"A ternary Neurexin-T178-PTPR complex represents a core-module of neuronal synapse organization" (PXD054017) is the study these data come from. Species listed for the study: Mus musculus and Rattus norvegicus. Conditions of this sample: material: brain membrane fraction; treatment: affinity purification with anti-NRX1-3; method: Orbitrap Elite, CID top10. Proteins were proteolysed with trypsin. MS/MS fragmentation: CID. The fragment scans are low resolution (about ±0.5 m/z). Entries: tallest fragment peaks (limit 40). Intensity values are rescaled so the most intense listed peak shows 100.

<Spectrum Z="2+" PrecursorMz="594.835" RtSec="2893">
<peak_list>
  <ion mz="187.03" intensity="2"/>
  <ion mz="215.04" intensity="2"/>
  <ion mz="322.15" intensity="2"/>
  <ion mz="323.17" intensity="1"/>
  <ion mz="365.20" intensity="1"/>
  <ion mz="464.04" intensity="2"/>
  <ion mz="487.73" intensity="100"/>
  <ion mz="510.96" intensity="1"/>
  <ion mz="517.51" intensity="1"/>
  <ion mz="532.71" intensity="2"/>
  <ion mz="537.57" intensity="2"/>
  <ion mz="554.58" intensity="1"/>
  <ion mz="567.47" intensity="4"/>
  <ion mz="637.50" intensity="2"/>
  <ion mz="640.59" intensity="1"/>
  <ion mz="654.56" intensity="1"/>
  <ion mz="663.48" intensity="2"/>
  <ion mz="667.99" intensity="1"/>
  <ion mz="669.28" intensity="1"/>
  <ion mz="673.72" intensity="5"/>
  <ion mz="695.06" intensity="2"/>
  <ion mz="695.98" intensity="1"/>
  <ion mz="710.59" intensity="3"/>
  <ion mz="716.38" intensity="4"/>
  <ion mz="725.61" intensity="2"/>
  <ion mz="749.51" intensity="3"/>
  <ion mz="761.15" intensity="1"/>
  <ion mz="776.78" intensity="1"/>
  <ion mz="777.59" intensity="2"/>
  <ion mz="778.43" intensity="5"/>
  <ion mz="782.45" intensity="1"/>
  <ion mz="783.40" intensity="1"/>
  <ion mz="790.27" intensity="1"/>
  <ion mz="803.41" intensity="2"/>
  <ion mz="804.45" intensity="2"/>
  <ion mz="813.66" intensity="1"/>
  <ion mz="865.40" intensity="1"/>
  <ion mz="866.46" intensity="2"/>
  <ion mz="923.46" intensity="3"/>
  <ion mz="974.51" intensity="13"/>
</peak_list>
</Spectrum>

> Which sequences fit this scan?
TLPVDQAVFAK [99%]

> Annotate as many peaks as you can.
464.04 [y4], 778.43 [y7], 974.51 [y9], 487.73 [y9++], 187.03 [a2]

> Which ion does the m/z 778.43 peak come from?
m/z 778.43 is identified as y7, representing the last 7 residues (DQAVFAK), charge 1+.

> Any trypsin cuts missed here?
Count: 0.

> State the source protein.
Protein tyrosine phosphatase receptor type D (Ptprd, G3UXU8, Mus musculus), residues 163 to 173 (not unique: other genes encoding it, 1).

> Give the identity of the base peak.
m/z 487.73: y9++, the last 9 residues (PVDQAVFAK), charge 2+.